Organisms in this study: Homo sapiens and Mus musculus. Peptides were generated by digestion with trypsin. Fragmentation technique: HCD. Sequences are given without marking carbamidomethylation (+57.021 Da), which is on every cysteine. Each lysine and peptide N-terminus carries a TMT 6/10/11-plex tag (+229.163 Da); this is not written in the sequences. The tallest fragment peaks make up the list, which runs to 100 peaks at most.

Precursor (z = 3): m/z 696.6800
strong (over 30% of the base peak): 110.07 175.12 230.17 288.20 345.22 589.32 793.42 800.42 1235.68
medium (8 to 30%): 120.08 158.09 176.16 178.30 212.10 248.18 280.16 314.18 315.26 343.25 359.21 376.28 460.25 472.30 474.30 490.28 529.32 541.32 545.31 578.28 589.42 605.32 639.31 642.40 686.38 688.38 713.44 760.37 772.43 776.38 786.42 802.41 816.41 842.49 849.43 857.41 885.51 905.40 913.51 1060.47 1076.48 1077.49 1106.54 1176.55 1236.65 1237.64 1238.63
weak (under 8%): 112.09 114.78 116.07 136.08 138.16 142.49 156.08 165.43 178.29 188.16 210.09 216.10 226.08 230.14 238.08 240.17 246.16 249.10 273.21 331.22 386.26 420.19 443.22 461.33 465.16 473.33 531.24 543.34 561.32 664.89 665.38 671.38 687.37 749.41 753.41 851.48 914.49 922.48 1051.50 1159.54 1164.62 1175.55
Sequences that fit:
  IMDPNIVGNEH[Oxidation]YDVAR - outside chance
Precursor neutral mass: 2087.018 Da
Assignments: 110.07 = Imm-H; 112.09 = Imm-R-NH3; 136.08 = Imm-Y; 158.09 = y1-NH3; 175.12 = y1; 230.17 = cleaved tag; 246.16 = y2; 315.26 = a1; 343.25 = b1; 345.22 = y3; 443.22 = y4-NH3; 460.25 = y4; 474.30 = b2; 589.32 = b3; 686.38 = b4; 772.43 = a5; 800.42 = b5; 885.51 = a6; 913.51 = b6; 1076.48 = y9; 1077.49 = y9 isotope; 1175.55 = y10